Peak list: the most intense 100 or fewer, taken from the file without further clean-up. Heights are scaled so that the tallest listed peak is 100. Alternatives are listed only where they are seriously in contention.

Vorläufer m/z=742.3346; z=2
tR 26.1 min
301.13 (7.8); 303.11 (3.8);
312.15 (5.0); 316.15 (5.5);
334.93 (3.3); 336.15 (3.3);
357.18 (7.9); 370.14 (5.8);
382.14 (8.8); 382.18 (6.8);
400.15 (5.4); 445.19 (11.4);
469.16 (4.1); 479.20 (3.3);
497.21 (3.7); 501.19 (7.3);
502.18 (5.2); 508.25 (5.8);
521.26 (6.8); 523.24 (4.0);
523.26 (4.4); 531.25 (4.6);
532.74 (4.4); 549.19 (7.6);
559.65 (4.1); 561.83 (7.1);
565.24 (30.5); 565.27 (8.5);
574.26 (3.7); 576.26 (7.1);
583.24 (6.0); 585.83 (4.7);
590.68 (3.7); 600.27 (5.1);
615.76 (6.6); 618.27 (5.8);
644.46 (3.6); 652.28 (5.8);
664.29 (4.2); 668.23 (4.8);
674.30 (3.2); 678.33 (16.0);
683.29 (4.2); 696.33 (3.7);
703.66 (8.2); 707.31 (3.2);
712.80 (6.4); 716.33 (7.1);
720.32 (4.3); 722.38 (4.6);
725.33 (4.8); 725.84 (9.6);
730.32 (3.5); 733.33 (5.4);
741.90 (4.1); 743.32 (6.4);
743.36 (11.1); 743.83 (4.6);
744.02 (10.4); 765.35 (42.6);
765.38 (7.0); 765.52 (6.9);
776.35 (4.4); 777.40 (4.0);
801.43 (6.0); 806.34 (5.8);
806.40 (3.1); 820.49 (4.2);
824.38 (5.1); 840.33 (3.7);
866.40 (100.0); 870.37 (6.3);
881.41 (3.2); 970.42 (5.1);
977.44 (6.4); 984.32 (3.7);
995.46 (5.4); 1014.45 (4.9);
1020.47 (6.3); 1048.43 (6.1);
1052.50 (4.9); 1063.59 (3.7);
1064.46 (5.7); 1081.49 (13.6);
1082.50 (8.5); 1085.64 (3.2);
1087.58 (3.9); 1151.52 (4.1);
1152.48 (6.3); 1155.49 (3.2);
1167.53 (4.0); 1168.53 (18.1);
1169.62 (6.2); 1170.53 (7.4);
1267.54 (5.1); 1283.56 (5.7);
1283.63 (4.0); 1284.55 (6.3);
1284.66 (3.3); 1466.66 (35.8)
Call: SLDSSQTSLETC[+57.0215]R
Assignment confidence: confident
Elemental formula: C57H98N18O26S
Theoretical neutral mass: 1482.6620 Da
Share of listed intensity explained: 38%
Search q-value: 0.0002
Neutral mass: 1482.655 Da
Residues the ladder does not order: S1-L2, S5-Q6, E10-R13
Assignments: 316.15 [b3] | 532.74 [y9-NH3 2+] | 565.24 [y4] | 576.26 [y10-NH3 2+] | 600.27 [b6-H2O] | 618.27 [b6] | 678.33 [y5] | 733.33 [prec-H2O 2+] | 765.35 [y6] | 806.34 [b8] | 866.40 [y7] | 977.44 [y8-NH3] | 1064.46 [y9-NH3] | 1081.49 [y9] | 1082.50 [y9 iso1] | 1151.52 [y10-NH3] | 1168.53 [y10] | 1283.56 [y11]

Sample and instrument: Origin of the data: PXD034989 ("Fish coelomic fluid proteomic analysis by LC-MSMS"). Protease for the digest: trypsin. The mass spectrometer used for acquisition was timsTOF Pro.